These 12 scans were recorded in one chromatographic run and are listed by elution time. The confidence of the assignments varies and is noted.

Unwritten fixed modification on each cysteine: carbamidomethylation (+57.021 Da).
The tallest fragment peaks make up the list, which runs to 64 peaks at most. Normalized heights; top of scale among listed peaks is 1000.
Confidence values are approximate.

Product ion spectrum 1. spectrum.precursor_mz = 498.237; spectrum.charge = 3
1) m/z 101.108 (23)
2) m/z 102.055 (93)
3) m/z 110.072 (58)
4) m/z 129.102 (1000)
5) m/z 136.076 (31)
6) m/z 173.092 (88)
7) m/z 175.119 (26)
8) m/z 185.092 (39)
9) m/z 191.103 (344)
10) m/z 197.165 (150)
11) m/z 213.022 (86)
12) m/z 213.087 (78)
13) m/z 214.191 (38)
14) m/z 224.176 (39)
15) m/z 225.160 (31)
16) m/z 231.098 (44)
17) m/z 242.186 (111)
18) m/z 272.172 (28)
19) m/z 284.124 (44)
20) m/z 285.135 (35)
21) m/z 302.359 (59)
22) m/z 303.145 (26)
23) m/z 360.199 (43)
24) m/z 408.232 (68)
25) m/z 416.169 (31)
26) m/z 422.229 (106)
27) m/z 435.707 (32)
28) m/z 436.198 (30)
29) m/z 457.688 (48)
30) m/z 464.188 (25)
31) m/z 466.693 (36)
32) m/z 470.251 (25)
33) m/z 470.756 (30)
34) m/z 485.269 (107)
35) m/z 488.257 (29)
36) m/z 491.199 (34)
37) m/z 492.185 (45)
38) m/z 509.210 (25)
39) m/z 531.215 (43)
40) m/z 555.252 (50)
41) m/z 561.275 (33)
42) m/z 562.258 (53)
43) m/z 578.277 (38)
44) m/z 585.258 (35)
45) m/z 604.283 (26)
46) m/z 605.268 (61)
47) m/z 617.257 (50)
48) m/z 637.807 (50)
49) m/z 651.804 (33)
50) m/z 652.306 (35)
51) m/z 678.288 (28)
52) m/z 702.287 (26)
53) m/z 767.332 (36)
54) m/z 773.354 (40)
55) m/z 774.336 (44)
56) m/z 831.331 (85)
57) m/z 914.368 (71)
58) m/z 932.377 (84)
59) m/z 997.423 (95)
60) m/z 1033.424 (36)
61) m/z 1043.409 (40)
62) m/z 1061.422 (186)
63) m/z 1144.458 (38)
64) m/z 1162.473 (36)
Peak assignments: y2 +TA = 191.103, b2 +KI = 242.186, b11^2 = 651.804, y2-H2O = 173.092, y11-H2O^2 = 617.257, b2-H2O = 224.176, b2-NH3 = 225.160, b10-H2O^2 = 578.277, a1 = 101.108, a2 = 214.191, imm E = 102.055, b11^2+i = 652.306
Rank 1: KIPARDDM(ox)ETETA - 60%

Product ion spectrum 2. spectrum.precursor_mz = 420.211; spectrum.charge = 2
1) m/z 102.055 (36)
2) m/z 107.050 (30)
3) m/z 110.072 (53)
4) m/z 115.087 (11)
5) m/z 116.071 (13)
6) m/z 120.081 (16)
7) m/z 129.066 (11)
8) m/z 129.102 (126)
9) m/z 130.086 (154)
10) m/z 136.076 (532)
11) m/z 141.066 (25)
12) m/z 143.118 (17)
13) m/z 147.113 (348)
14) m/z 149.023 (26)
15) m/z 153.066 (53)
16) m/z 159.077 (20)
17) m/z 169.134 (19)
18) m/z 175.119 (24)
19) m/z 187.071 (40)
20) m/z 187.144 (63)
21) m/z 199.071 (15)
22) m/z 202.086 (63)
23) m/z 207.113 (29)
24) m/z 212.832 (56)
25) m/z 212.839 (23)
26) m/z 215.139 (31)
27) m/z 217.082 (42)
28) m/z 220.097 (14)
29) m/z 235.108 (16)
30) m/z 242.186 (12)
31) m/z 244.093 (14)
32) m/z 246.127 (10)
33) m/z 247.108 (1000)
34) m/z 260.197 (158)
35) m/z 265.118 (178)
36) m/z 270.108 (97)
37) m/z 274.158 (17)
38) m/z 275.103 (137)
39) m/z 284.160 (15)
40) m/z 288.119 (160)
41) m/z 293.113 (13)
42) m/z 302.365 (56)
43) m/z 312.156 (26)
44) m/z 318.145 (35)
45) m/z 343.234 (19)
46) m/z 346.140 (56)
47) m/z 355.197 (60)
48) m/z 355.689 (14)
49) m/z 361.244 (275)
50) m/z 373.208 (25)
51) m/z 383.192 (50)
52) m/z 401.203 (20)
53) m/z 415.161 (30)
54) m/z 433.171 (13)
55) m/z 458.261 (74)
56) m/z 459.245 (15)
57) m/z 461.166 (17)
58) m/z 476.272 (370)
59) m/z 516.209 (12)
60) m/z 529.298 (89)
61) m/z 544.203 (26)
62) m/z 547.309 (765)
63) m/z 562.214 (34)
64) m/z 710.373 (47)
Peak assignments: y1 +K = 147.113, y2 +I = 260.197, y3 +T = 361.244, y4 +D = 476.272, y5 +A = 547.309, y5^2 = 274.158, y6 +Y = 710.373, y6^2 = 355.689, b2 +EY = 293.113, y1-H2O = 129.102, y1-NH3 = 130.086, y2-H2O = 242.186, y3-H2O = 343.234, y4-H2O = 458.261, y4-NH3 = 459.245, y5-H2O = 529.298, b2-H2O = 275.103, b3-H2O = 346.140, b4-H2O = 461.166, b5-H2O = 562.214, a1 = 102.055, a2 = 265.118, internal-AD-CO = 159.077, internal-AD = 187.071, internal-TI-CO = 187.144, internal-DT-H2O = 199.071, internal-YA-CO = 207.113, internal-TI = 215.139, internal-DT = 217.082, internal-YA = 235.108, internal-ADT-H2O = 270.108, internal-ADT = 288.119, internal-ADTI = 401.203, imm Y = 136.076
Rank 1: EYADTIK - 98%

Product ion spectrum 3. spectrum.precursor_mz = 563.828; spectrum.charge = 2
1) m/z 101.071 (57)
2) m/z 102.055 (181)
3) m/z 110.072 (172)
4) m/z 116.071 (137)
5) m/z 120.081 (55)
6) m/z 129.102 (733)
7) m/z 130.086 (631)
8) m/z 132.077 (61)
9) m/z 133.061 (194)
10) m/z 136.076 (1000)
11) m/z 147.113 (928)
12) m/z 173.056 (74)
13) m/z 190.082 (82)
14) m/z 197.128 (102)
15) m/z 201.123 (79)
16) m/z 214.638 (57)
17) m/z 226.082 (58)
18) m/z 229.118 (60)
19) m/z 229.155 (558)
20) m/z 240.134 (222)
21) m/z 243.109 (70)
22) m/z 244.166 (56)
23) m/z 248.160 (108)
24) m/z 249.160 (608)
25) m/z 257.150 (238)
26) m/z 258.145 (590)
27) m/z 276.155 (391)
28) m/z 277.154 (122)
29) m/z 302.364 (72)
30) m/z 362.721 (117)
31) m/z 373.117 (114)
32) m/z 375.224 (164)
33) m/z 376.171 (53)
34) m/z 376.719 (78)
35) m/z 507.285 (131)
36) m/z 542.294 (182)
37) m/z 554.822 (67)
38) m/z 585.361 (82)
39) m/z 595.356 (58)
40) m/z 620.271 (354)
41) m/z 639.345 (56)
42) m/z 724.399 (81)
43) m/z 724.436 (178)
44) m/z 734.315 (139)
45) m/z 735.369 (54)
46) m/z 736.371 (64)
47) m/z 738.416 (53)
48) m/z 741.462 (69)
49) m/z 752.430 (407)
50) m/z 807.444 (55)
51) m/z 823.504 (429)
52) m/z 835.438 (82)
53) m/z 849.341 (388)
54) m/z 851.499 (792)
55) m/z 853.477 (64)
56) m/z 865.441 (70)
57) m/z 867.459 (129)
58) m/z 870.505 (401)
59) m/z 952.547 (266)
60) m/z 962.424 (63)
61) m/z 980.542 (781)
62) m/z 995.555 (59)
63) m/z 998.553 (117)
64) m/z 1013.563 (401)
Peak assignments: no assignments
Rank 1: unassigned

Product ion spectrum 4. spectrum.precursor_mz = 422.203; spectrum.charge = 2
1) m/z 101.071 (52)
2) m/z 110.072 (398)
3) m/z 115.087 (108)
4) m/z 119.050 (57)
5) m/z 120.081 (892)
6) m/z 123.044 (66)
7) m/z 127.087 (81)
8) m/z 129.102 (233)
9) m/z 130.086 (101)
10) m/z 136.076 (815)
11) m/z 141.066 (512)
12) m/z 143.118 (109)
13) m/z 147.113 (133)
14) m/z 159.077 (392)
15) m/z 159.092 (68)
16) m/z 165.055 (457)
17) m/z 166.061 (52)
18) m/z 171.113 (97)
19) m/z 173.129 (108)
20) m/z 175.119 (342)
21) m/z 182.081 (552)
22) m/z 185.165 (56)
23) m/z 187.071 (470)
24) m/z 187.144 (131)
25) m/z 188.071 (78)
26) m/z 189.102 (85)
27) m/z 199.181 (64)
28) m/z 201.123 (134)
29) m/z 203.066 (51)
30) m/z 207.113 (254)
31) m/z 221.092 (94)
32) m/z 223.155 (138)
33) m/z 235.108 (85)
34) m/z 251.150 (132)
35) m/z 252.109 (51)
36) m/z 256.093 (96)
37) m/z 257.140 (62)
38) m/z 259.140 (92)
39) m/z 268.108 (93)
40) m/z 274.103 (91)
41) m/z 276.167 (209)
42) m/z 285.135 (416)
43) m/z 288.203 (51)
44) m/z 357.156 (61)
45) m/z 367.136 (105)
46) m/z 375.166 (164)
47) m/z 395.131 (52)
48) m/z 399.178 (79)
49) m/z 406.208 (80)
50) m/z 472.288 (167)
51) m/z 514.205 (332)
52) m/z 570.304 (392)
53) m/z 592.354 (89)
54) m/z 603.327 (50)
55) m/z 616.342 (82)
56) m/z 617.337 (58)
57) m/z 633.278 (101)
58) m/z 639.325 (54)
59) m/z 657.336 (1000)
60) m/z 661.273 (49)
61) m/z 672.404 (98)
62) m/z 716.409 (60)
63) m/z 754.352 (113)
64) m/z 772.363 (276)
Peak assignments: y1 +R = 175.119, y2 +T = 276.167, y4 +FF = 570.304, y5 +S = 657.336, y6 +D = 772.363, b2 +AD = 187.071, b3 +S = 274.103, y2-NH3 = 259.140, y3-NH3 = 406.208, y5-H2O = 639.325, y6-H2O = 754.352, b3-H2O = 256.093, a2 = 159.077, imm F = 120.081
Rank 1: ADSFFTR - 85%

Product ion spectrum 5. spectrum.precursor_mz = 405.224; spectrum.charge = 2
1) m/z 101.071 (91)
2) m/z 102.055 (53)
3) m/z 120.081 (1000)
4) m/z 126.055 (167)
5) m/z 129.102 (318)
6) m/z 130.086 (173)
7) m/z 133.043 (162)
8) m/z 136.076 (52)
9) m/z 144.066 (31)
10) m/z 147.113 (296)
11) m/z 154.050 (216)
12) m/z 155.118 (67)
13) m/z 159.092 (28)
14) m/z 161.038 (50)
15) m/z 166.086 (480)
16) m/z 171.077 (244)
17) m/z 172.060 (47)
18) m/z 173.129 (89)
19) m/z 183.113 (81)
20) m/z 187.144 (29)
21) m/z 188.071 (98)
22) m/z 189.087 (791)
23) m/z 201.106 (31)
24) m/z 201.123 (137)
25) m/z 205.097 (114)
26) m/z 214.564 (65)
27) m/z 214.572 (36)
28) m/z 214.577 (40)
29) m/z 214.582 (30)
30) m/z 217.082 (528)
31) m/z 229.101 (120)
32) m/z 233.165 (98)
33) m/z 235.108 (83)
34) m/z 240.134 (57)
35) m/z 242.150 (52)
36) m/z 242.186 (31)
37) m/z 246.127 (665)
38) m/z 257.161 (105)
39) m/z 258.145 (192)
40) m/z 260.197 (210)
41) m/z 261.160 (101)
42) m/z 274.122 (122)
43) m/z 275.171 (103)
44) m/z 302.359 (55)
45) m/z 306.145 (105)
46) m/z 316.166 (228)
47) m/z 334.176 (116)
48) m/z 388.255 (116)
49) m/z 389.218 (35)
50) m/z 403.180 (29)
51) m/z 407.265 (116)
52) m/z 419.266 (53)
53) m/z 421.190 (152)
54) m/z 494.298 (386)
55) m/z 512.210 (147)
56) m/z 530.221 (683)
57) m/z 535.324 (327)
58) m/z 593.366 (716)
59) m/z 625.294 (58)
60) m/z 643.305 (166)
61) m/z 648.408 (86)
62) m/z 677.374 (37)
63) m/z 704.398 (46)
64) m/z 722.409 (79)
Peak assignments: y1 +K = 147.113, y2 +L = 260.197, y3 +F = 407.265, y4 +S = 494.298, y5 +V = 593.366, y6 +E = 722.409, b2 +SE = 217.082, b4 +VS = 403.180, y1-H2O = 129.102, y1-NH3 = 130.086, y2-H2O = 242.186, y6-H2O = 704.398, a2 = 189.087, internal-VSF-H2O = 316.166, internal-VSF = 334.176, imm E = 102.055, imm F = 120.081
Rank 1: SEVSFLK - 95%

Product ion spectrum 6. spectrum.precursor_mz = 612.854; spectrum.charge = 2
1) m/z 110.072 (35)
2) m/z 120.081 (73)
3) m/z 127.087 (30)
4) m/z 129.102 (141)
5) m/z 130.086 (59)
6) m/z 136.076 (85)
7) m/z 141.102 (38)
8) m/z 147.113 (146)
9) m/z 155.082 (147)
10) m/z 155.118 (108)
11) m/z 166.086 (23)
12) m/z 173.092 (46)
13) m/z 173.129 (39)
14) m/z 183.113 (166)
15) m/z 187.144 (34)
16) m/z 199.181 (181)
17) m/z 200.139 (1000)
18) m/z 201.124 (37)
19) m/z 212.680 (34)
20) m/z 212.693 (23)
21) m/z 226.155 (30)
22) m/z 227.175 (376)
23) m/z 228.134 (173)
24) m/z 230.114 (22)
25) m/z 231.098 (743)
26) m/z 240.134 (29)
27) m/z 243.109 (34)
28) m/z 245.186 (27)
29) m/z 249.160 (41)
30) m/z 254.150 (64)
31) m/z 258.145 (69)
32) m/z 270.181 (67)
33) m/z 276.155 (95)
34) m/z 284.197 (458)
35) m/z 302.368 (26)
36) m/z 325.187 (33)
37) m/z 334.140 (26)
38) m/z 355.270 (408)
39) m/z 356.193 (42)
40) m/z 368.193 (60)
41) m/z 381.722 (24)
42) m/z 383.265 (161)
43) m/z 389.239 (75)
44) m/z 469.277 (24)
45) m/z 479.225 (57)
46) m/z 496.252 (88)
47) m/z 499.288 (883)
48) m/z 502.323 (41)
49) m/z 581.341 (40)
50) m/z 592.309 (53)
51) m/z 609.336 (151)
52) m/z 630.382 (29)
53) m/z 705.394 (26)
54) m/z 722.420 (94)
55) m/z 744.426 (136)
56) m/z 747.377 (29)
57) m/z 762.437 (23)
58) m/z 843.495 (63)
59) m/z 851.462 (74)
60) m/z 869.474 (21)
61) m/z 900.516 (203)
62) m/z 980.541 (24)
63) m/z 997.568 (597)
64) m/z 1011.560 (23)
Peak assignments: y1 +K = 147.113, y2 +E = 276.155, y3 +I = 389.239, y4 +I = 502.323, y5 +Q = 630.382, y6 +N = 744.426, y7 +V = 843.495, y8 +G = 900.516, y9 +P = 997.568, y9^2 = 499.288, b2 +NL = 228.134, b3 +P = 325.187, y1-H2O = 129.102, y1-NH3 = 130.086, y2-H2O = 258.145, y9-NH3 = 980.541, a2 = 200.139, internal-PG-CO = 127.087, internal-PG = 155.082, internal-II-CO = 199.181, internal-II = 227.175, internal-NQ = 243.109, internal-PGV = 254.150, internal-NQI = 356.193, internal-PGVN = 368.193, internal-NQII = 469.277, internal-PGVNQ = 496.252, internal-PGVNQI = 609.336
Rank 1: NLPGVNQIIEK - 99%

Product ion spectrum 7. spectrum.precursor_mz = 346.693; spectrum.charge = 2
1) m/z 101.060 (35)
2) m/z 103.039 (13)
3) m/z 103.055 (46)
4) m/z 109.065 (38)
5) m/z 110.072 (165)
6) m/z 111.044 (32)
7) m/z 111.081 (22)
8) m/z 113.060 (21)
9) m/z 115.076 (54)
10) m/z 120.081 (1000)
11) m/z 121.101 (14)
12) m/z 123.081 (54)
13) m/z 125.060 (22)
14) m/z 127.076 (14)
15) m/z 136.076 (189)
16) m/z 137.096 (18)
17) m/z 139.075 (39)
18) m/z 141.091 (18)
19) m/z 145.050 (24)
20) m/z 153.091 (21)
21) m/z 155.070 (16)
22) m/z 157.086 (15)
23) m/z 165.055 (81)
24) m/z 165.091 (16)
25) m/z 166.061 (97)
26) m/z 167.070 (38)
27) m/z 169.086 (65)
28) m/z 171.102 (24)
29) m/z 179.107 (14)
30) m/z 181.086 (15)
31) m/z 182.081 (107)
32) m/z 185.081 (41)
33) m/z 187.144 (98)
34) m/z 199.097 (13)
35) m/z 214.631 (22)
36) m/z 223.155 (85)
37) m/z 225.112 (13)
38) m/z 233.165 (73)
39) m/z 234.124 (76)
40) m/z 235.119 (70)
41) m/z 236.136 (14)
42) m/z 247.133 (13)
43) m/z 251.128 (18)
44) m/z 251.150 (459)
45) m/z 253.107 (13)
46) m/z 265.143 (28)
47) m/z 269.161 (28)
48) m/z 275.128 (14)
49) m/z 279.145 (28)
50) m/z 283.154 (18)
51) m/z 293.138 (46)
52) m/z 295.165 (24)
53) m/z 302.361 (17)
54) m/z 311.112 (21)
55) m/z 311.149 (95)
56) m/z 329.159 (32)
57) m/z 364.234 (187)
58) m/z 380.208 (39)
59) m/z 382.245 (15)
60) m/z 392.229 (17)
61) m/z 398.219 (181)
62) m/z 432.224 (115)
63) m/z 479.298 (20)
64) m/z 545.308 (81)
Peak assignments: no assignments
Rank 1: not identified

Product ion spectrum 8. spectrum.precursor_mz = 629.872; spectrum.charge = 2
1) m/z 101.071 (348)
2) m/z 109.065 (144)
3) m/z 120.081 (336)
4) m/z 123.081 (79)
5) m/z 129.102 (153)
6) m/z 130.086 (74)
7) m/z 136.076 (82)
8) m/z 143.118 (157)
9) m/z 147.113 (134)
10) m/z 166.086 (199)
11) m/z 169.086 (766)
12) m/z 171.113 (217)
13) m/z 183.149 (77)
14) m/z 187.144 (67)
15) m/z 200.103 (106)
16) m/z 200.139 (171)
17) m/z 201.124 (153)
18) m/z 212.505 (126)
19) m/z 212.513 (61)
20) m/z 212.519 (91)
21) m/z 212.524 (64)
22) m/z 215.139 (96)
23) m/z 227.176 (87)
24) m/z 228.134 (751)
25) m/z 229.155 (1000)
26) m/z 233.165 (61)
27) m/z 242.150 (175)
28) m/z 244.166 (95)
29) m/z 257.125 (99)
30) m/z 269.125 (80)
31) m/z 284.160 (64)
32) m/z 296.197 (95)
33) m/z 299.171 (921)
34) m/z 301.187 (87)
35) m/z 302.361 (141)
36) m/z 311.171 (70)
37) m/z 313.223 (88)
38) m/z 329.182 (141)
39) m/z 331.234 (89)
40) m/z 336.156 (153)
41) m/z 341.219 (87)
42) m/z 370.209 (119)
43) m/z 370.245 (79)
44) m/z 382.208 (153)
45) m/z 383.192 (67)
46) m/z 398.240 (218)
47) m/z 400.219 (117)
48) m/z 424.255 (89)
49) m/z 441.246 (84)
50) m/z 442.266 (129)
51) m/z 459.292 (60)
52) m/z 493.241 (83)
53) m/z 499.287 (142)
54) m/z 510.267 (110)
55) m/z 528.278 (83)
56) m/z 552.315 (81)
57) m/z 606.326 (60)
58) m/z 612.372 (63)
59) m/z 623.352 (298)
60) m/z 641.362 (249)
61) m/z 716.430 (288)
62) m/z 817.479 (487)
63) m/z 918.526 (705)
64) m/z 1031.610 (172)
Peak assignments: y1 +K = 147.113, y3 +AL = 331.234, y4 +Q = 459.292, y7 +SGL = 716.430, y8 +T = 817.479, y9 +T = 918.526, y10 +L = 1031.610, b3 +GGI = 228.134, b4 +L = 341.219, b5 +T = 442.266, y1-H2O = 129.102, y1-NH3 = 130.086, y3-H2O = 313.223, y6-NH3 = 612.372, b5-H2O = 424.255, a3 = 200.139, internal-GLQ = 299.171, internal-GLQA = 370.209, imm Q = 101.071
Rank 1: GGILTTSGLQALK - 95%

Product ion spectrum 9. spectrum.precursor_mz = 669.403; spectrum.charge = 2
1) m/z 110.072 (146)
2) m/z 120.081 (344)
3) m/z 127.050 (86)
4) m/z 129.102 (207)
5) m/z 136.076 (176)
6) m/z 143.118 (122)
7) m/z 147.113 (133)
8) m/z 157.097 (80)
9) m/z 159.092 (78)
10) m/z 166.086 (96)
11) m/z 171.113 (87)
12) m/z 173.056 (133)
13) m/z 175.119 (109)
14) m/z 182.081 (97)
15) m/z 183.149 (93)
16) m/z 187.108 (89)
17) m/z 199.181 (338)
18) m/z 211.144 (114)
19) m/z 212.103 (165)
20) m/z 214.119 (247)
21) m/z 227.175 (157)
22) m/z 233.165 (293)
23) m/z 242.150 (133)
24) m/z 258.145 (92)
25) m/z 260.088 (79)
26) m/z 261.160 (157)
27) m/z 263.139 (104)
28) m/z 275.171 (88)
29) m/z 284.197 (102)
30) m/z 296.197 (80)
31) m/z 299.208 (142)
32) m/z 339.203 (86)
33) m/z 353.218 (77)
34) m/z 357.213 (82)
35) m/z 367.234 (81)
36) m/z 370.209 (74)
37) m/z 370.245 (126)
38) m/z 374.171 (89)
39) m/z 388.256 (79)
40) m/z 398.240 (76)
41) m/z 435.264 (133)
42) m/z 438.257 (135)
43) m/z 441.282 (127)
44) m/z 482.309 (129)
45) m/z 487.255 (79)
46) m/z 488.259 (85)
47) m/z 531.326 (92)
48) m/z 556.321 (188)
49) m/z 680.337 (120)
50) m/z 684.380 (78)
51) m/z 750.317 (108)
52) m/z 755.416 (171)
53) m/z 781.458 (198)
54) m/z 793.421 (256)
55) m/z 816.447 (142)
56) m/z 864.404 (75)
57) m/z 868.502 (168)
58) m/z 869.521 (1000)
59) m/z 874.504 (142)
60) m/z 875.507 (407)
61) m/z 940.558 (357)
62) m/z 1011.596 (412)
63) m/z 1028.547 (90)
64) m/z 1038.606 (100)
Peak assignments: y1 +R = 175.119, y5 = 531.326, y8 +PQI = 869.521, y8^2 = 435.264, y9 +A = 940.558, y10 +A = 1011.596, b2 +GV = 157.097, b3 +G = 214.119, b5 +LA = 398.240, a2 = 129.102, a5 = 370.245, internal-GLA = 242.150, internal-PQI = 339.203, internal-LAAP = 353.218, internal-IGVS = 357.213
Rank 1: GVGLAAPQIGVSLR - 90%

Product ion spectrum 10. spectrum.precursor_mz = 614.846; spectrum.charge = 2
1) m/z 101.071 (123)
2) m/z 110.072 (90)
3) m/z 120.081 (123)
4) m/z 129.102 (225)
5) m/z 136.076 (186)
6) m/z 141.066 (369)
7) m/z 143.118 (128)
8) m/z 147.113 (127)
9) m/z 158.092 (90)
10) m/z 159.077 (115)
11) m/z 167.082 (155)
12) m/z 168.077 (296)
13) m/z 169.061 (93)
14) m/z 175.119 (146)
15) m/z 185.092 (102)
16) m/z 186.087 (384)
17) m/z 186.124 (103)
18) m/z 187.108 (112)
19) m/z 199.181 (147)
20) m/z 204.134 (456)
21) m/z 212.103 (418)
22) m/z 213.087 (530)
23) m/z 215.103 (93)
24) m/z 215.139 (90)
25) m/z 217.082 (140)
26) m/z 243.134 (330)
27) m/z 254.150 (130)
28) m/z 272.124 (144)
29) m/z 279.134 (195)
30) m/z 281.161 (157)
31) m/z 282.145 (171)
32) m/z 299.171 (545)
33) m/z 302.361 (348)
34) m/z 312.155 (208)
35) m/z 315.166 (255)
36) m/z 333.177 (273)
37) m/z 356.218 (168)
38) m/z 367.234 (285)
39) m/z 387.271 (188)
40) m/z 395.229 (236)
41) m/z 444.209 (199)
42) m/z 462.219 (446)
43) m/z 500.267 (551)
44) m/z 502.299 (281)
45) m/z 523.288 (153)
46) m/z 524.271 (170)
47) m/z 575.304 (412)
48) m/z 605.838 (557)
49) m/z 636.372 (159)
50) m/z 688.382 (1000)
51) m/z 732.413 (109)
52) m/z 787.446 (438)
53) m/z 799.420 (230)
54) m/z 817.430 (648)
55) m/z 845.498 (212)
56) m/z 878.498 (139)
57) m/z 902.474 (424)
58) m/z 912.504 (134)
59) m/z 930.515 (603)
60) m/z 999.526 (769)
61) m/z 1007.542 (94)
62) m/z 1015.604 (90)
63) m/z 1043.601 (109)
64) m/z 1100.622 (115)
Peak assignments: y1 +R = 175.119, y7 = 817.430, y8 +L = 930.515, y9 +L = 1043.601, y10 +G = 1100.622, b2 +QG = 186.087, b3 +L = 299.171, y7-H2O = 799.420, y8-H2O = 912.504, b2-H2O = 168.077, b2-NH3 = 169.061, b3-H2O = 281.161, b3-NH3 = 282.145, b4-NH3 = 395.229, a1 = 101.071, a2 = 158.092, parent-H2O^2 = 605.838
Rank 1: QGLLVTEEALR - 65%

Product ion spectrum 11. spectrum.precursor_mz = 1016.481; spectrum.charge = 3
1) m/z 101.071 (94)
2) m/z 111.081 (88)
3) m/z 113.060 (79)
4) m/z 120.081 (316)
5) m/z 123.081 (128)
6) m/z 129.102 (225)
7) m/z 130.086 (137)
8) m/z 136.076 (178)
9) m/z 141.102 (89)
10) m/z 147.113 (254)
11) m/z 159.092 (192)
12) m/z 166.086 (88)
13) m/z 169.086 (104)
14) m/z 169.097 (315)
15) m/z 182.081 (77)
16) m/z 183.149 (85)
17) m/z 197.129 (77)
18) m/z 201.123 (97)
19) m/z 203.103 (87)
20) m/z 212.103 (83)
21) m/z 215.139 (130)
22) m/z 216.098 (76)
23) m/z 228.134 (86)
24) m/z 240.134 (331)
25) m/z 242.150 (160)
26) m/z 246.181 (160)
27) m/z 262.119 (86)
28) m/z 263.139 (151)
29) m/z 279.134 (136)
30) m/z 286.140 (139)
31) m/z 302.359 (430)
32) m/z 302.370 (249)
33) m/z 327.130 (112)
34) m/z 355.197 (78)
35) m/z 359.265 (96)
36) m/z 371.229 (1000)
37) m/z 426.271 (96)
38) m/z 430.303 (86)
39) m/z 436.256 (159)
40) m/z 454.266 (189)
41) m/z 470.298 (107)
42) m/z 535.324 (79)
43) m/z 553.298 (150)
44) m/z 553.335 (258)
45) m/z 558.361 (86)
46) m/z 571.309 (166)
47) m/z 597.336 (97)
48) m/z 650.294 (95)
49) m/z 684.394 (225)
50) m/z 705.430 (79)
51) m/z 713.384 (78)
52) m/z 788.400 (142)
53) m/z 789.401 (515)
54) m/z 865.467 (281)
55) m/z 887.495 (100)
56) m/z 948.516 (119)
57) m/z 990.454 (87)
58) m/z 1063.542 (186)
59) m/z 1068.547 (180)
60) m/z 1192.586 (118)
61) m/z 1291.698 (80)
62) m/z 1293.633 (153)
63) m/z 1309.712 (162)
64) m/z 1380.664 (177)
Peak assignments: y1 +K = 147.113, y2 +V = 246.181, y3 +L = 359.265, y4 +A = 430.303, y5 +Q = 558.361, y6 +F = 705.430, y8 +DQ = 948.516, y9 +D = 1063.542, y10 +E = 1192.586, y11 +T = 1293.633, y12 +S = 1380.664, y17^2 = 990.454, b5 = 454.266, b6 +V = 553.335, b10 = 1068.547, y1-H2O = 129.102, y1-NH3 = 130.086, b2-H2O = 169.097, b5-H2O = 436.256, b6-H2O = 535.324, a5 = 426.271, internal-PND = 327.130, internal-SGPL = 355.197, imm Q = 101.071, imm F = 120.081, imm W = 159.092
Rank 1: VSGPLVSQWNPNDCLSTEDDQFQALVK - 90%

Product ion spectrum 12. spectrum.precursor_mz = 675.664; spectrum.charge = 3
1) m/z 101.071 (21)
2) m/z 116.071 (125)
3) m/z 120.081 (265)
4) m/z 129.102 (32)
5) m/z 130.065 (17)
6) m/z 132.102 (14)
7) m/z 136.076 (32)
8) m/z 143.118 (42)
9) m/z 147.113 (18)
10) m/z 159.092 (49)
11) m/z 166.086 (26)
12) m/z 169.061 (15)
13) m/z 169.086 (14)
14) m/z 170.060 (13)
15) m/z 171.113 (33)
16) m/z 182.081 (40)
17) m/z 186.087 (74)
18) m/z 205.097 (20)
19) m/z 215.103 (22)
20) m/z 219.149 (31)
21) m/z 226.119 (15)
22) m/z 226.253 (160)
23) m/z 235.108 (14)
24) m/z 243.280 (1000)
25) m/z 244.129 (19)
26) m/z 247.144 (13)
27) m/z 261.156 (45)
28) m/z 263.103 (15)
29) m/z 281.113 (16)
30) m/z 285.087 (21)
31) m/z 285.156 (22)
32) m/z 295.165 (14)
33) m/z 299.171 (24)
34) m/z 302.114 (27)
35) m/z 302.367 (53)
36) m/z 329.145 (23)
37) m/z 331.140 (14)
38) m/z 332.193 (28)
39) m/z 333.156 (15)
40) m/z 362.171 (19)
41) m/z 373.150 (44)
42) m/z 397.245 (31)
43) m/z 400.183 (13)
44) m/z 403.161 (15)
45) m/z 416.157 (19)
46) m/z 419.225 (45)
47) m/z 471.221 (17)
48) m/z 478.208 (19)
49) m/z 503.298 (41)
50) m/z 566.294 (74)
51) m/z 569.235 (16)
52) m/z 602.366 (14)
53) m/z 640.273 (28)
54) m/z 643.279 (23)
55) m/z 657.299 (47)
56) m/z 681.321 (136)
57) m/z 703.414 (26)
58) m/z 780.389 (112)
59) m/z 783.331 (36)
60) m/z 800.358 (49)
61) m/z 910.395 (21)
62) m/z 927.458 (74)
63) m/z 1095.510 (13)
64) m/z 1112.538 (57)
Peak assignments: y1 +K = 147.113, y2 +N = 261.156, y3 +A = 332.193, y4 +S = 419.225, y5 +F = 566.294, y6 +D = 681.321, y7 +V = 780.389, y8 +F = 927.458, y10 +GQ = 1112.538, b2 +WD = 302.114, b3 +A = 373.150, b7 = 800.358, y1-H2O = 129.102, y2-NH3 = 244.129, y10-NH3 = 1095.510, b7-NH3 = 783.331, internal-AIN = 299.171, internal-GQF = 333.156, internal-FVD = 362.171, imm Q = 101.071, imm F = 120.081, imm W = 159.092
Rank 1: WDAINAELGQFVDFSANK - 99%

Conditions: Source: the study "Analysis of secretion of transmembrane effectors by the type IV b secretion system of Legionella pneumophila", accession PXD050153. Sample from Legionella pneumophila. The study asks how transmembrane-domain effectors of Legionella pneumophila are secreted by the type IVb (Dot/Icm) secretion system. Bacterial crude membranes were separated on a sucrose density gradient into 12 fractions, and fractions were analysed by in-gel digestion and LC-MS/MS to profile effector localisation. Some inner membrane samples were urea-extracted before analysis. Protease for the digest: trypsin. Data were collected with HCD fragmentation on Q Exactive.